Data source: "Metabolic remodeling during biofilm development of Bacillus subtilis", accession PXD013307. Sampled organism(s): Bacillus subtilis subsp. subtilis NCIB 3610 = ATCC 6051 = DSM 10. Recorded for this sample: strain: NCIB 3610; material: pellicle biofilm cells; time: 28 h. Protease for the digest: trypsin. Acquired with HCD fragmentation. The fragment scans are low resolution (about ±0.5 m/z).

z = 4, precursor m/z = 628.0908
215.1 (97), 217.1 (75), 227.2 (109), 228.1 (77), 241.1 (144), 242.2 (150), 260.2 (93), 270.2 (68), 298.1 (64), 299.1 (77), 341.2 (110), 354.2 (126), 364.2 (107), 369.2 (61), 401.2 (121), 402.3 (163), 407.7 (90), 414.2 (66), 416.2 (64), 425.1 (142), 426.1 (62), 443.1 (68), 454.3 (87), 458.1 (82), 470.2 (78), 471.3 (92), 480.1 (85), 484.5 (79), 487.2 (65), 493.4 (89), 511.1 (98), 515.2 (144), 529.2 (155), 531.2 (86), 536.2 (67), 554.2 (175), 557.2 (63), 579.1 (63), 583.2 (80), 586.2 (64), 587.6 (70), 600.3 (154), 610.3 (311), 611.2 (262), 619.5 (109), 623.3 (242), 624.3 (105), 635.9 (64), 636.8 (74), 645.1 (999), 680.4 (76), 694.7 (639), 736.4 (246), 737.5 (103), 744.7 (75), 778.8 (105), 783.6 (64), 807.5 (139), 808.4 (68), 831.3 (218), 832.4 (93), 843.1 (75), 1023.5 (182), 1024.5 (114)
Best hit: KWVHYGLTSTDVVDTALSYLLK, 0.99
Formula: C117H181N27O34
Intensity explained: 41%
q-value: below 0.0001
Residues whose order the peaks leave open: K1-V3, H4-T8, S9-D11, D14-T15, Y19-L20, L21-K22
Fragment ions: y2-H2O 242.2 | y2 260.2 | b2-NH3 298.1 | b3 414.2 | b8²⁺ 493.4 | y4 536.2 | y5 623.3 | y5+i 624.3 | b11-H2O²⁺ 635.9 | b11²⁺ 645.1 | b12²⁺ 694.7 | y6 736.4 | y6+i 737.5 | y7 807.5 | y7+i 808.4 | y9 1023.5 | y9+i 1024.5